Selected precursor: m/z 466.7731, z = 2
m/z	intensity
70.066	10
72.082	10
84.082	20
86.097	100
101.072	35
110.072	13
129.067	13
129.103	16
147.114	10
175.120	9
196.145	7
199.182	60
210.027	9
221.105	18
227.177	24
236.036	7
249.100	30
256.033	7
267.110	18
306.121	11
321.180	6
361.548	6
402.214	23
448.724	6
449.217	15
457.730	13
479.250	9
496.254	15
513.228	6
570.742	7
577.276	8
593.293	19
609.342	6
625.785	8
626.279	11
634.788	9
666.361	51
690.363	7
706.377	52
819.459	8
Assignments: 147.114 is y1, 321.180 is y3, 479.250 is y5, 593.293 is y6, 706.377 is y7, 819.459 is y8, 227.177 is b2, 129.103 is y1-H2O, 199.182 is a2, 84.082 is K-NH3 immonium, 86.097 is L/I immonium
Top hit: LLLNSASSK
Confidence in the match: 0.50
Alternatives: ILLNSASSK, probability 0.50
The sequence fits with Ile and with Leu.
Precursor neutral mass: 931.532 Da

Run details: Protein cleavage by trypsin. MS used: Q Exactive.